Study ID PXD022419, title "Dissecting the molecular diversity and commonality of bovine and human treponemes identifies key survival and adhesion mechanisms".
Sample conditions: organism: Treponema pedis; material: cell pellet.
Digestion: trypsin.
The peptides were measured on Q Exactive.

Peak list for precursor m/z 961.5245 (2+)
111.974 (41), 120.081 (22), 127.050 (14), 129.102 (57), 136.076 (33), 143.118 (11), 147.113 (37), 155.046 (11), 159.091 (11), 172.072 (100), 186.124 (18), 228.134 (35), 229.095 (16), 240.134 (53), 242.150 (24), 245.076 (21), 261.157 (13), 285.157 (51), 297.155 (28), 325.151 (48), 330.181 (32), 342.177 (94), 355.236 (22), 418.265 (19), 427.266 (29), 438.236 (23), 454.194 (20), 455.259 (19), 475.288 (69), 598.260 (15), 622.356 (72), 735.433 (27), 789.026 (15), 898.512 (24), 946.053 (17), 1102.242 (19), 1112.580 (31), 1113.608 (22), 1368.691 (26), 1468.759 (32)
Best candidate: GNIGIVQQDVYLFGGTIK
ID confidence: confident, 99%
Calculated monoisotopic mass: 1921.0309 Da
Explained intensity: 66%
Bond coverage: 12 of 17
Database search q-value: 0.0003
From protein: ABC transporter ATP-binding protein/permease (TPE_2324, S6A1M6)
Location: 420-437
Precursor neutral mass: 1921.034 Da
Order not fixed by the main ion series: G1-N2, D9-V10, G15-I17
Matched peaks:
147.113 y1
418.265 y4
475.288 y5
622.356 y6
735.433 y7
898.512 y8
1112.580 y10
1368.691 y12
172.072 b2
285.157 b3
342.177 b4
455.259 b5
129.102 y1-18
155.046 b2-17
325.151 b4-17
438.236 b5-17
427.266 a5
228.134 int NI
261.157 int LF
120.081 Imm-F
136.076 Imm-Y